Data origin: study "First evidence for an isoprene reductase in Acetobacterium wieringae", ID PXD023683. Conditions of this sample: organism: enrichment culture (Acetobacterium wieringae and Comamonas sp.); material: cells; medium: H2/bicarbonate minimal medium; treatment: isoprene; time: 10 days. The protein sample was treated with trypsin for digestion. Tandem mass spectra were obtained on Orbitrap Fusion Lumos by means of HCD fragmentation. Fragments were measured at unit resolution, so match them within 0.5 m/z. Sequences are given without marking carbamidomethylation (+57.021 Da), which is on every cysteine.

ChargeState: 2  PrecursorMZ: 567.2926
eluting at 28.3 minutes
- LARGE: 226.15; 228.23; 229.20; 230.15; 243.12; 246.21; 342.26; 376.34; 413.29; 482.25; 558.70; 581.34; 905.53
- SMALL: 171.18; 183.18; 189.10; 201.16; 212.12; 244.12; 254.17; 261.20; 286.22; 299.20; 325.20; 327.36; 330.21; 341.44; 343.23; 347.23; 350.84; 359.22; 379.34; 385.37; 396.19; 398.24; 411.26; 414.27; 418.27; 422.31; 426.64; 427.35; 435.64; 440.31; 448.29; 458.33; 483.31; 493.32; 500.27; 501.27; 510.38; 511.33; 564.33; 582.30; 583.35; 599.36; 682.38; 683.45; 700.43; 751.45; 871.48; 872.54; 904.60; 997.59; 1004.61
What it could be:
- NQVASVTSTQV | very high, 99%
PTMs: none; Share of listed intensity explained: 47%; Bond coverage: 8 of 10; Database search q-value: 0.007; Order taken from the database: N1-Q2, Q10-V11
Peak annotations:
y2 +QV: 246.21
y3 +T: 347.23
b2 +NQ: 243.12
b3 +V: 342.26
b4 +A: 413.29
b5 +S: 500.27
b6 +V: 599.36
b7 +T: 700.43
y2-H2O: 228.23
y3-NH3: 330.21
b2-NH3: 226.15
b3-NH3: 325.20
b4-NH3: 396.19
b5-H2O: 482.25
b6-H2O: 581.34
b7-H2O: 682.38
b9-NH3: 871.48
a4: 385.37
b4 isotope: 414.27